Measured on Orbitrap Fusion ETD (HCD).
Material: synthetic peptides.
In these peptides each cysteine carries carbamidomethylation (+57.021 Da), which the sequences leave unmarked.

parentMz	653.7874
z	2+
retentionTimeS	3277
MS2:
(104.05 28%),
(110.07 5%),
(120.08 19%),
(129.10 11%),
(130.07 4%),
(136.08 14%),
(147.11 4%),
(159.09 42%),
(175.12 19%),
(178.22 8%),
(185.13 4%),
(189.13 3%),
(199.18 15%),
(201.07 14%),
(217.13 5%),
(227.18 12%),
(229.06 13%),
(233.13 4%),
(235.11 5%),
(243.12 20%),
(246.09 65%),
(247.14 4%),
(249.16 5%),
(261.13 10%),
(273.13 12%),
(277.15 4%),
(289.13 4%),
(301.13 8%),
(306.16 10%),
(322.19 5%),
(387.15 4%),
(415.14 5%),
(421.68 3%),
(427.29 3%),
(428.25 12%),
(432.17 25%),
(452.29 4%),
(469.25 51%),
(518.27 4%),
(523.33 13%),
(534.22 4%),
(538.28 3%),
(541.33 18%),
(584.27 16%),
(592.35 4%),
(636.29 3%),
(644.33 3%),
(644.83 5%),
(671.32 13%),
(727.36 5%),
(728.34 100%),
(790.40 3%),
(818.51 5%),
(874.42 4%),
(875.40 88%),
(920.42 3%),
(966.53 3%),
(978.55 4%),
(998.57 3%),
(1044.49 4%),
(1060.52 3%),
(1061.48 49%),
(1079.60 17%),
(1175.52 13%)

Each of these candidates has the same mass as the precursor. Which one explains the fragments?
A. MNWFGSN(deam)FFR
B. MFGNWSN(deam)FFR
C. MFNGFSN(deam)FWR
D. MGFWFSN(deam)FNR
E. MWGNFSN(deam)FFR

MNWFGSN(deam)FFR, candidate A. How many b and y ions match? 10 for A, 6 for B, 2 for C, 2 for D and 6 for E.

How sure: 0.99
Ions assigned:
728.34	y6
875.40	y7
246.09	b2
469.25	y3
1061.48	y8
159.09	imm W
104.05	imm M
432.17	b3
120.08	imm F
175.12	y1
671.32	y5
229.06	b2-17
1175.52	y9
273.13	int(NW-28)
301.13	int(NW)
322.19	y2
415.14	b3-17